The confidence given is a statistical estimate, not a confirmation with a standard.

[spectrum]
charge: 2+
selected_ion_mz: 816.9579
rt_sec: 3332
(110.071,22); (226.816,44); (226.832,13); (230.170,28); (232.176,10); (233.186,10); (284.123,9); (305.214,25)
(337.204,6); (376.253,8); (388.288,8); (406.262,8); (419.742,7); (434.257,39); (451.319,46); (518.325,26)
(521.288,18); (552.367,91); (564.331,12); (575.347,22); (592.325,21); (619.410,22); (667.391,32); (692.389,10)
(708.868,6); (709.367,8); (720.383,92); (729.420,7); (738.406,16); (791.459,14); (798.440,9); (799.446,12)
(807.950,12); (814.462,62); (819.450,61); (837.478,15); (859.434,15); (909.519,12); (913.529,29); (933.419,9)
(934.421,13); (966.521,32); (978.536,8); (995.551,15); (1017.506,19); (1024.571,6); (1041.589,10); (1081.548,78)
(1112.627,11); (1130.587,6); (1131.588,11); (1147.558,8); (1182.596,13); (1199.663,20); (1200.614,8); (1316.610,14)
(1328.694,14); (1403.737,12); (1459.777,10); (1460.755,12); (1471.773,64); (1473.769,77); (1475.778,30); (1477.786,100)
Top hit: (tmtpro)-ESAQVFDTK(tmtpro)
Estimated confidence: high, 99%
Chemical formula: C60[13C]14H119N13[15N]4O23
Share of listed intensity explained: 49%
Bond coverage: 8 of 8
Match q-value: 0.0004
Order taken from the database: none
Matched peaks: 720.383 b(4)+; 552.367 y(2)+; 1081.548 b(7)+; 814.462 y(4)+; 819.450 b(5)+; 451.319 y(1)+; 434.257 b(1)+; 667.391 y(3)+; 966.521 b(6)+; 913.529 y(5)+; 305.214 intact tag; 592.325 b(3)+; 1199.663 y(8)+; 521.288 b(2)+; 791.459 a(5)+; 1182.596 b(8)+; 807.950 precursor-H2O++; 564.331 a(3)+; 1112.627 y(7)+; 692.389 a(4)+; 1041.589 y(6)+; 406.262 a(1)+; 1024.571 y(6)-NH3+

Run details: The protein sample was treated with trypsin for digestion. What were the spectra measured on? Orbitrap Fusion Lumos.